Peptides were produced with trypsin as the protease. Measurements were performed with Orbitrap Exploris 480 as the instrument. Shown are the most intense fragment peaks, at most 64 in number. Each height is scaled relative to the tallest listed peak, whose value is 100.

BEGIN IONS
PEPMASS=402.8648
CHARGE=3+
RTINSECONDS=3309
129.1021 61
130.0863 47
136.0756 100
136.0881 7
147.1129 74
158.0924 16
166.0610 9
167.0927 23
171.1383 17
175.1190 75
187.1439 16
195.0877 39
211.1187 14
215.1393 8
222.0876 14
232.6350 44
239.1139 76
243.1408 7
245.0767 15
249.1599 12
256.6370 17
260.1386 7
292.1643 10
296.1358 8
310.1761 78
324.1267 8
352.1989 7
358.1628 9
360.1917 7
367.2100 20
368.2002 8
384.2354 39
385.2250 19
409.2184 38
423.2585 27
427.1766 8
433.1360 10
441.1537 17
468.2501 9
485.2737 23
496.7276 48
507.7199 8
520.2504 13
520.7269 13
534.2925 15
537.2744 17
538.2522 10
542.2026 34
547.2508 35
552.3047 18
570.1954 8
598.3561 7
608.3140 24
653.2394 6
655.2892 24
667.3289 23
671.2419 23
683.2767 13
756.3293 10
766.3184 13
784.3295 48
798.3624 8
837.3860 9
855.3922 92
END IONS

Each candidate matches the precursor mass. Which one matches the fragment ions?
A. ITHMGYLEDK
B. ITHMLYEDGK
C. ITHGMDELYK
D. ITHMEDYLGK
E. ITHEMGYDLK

The answer is C. The b and y ion matches total 7 for A, 6 for B, 14 for C, 6 for D and 6 for E.

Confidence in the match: confident, 99%
Fragment matches: 129.1021 -> y(1)-H2O, 130.0863 -> y(1)-NH3, 136.0756 -> imm(Y), 147.1129 -> y(1), 167.0927 -> HG-CO internal, 187.1439 -> a(2), 195.0877 -> HG internal, 211.1187 -> TH-CO internal, 215.1393 -> b(2), 239.1139 -> TH internal, 245.0767 -> DE internal, 292.1643 -> y(2)-H2O, 296.1358 -> THG internal, 310.1761 -> y(2), 352.1989 -> b(3), 358.1628 -> DEL internal, 409.2184 -> b(4), 423.2585 -> y(3), 427.1766 -> THGM internal, 433.1360 -> GMDE internal, 441.1537 -> HGMD internal, 496.7276 -> y(8)++, 534.2925 -> y(4)-H2O, 538.2522 -> y(9)-H2O++, 547.2508 -> y(9)++, 552.3047 -> y(4), 655.2892 -> b(6), 667.3289 -> y(5), 756.3293 -> a(7), 766.3184 -> b(7)-H2O, 784.3295 -> b(7), 798.3624 -> y(6), 837.3860 -> y(7)-H2O, 855.3922 -> y(7)